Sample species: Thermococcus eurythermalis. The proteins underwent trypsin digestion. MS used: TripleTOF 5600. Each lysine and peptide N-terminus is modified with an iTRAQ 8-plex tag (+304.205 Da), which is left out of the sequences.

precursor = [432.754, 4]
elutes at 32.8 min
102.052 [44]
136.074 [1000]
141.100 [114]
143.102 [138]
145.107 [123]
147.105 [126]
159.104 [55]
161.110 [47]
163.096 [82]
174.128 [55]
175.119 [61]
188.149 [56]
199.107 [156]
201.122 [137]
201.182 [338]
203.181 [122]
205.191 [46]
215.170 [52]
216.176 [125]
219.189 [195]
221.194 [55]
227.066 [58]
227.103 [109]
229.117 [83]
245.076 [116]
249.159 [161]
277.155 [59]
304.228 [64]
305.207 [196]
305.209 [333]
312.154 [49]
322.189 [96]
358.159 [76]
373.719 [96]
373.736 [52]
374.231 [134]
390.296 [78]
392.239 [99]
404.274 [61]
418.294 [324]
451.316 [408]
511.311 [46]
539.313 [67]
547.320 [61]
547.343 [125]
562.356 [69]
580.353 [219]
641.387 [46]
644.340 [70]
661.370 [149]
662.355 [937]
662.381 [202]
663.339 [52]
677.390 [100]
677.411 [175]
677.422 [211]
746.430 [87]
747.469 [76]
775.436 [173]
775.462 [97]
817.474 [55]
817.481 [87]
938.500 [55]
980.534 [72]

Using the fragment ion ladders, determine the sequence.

Precursor m/z 432.754 at 4+ works out to 1726.987 Da neutral mass.

y ions in order from the C-terminus, measured from water plus a proton (19.018):
y1 451.316: +432.298 = K(+304.21)
y2 580.353: +129.037 = E
y3 677.411: +97.058 = P
Remainder from the last y ion to MH+: 1050.58 = a stretch that the mass alone does not identify

The b series is read from the N-terminus and starts from a proton (1.007):
b1 418.294: +417.287 = L/I with the terminal +304.21
b2 547.343: +129.049 = E
b3 662.355: +115.012 = D
b5 938.500: +276.145 = perhaps L/I + Y (order unknown)

Given the precursor mass, the b ion at 938.500 and the y ion at 677.411 break bonds that are 113.09 apart: L/I

From these steps alone: LED{276.145}LPEK. L is written for L/I.

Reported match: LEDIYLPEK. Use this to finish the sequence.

IY weighs 276.147, for the gap of 276.145.
Whole peptide: calculated 1726.997 Da, measured 1726.987.

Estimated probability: 0.99
Peak assignments: 136.074 = immonium Y; 305.209 = intact tag; 358.159 = int(EDI); 390.296 = a(1)+; 418.294 = b(1)+; 451.316 = y(1)+; 547.343 = b(2)+; 562.356 = y(2)-H2O+; 580.353 = y(2)+; 644.340 = b(3)-H2O+; 662.355 = b(3)+; 677.411 = y(3)+; 775.462 = b(4)+; 938.500 = b(5)+